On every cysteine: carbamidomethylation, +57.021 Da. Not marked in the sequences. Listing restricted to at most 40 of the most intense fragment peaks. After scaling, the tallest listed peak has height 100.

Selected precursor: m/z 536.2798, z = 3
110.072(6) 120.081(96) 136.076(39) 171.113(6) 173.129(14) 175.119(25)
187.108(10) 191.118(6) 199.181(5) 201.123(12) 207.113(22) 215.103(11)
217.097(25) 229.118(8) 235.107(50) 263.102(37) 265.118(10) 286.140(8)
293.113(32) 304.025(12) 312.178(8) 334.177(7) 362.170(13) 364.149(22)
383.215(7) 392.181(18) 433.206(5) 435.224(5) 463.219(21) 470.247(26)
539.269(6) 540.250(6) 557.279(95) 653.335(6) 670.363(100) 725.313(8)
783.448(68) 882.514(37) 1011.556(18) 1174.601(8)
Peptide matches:
1) FDVAYEVIISSAHR (99%)
Formula: C73H111N19O22 | Monoisotopic mass: 1605.8151 Da | Error: +1.5 ppm | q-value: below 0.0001 | Protein match: N5-carboxyaminoimidazole ribonucleotide mutase (purE, A0AAI8MLA5) | Location: 27-40 | Precursor neutral mass: 1605.818 Da
Annotated peaks: 110.072 immonium H, 120.081 immonium F, 136.076 immonium Y, 171.113 int. VA, 173.129 int. IS-CO, 175.119 y1+, 187.108 int. DV-CO, 201.123 int. IS, 215.103 int. DV, 229.118 int. EV, 235.107 a2+, 263.102 b2+, 265.118 int. YE-CO, 286.140 int. DVA, 293.113 int. YE, 312.178 y2+, 334.177 a3+, 362.170 b3+, 364.149 int. AYE, 383.215 y3+, 392.181 int. YEV, 433.206 b4+, 463.219 int. VAYE, 470.247 y4+, 539.269 y5-H2O+, 540.250 y5-NH3+, 557.279 y5+, 653.335 y6-NH3+, 670.363 y6+, 725.313 b6+, 783.448 y7+, 882.514 y8+, 1011.556 y9+

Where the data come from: Biological source: Helicobacter cinaedi CCUG 18818 = ATCC BAA-847. The peptides come from proteins digested with trypsin. The mass spectrometer was Q Exactive HF.